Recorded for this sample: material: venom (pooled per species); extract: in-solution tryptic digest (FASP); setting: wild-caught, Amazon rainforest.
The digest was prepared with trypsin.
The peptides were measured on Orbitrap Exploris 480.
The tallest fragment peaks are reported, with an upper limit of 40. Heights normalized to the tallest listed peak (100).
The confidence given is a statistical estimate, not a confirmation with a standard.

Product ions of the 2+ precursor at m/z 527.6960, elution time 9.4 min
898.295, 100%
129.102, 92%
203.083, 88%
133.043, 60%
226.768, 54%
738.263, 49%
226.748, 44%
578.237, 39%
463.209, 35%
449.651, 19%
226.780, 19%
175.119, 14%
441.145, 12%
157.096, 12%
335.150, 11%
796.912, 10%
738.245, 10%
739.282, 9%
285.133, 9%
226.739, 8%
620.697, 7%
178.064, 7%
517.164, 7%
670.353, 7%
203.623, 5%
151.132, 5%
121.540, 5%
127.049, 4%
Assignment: GVC[Carbamidomethyl]C[Carbamidomethyl]DQC[Carbamidomethyl]R
Assignment confidence: high
Mods: carbamidomethylation on C3, carbamidomethylation on C4 and carbamidomethylation on C7
Formula: C37H63N15O15S3
Error: -1.5 ppm
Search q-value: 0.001
Peptide ends: one end was not made by the enzyme
Stretches of unproven order: G1-V2
Fragment matches:
898.295, 100% "y6"
129.102, 92% "a2"
203.083, 88% "none"
133.043, 60% "immonium C(cam)"
226.768, 54% "none"
738.263, 49% "y5"
226.748, 44% "none"
578.237, 39% "y4"
463.209, 35% "y3"
449.651, 19% "y6++"
226.780, 19% "none"
175.119, 14% "y1"
441.145, 12% "y6-NH3++"
157.096, 12% "b2"
335.150, 11% "y2"
796.912, 10% "none"
738.245, 10% "none"
739.282, 9% "none"
285.133, 9% "none"
226.739, 8% "none"
620.697, 7% "none"
178.064, 7% "none"
517.164, 7% "none"
670.353, 7% "none"
203.623, 5% "none"
151.132, 5% "none"
121.540, 5% "none"
127.049, 4% "none"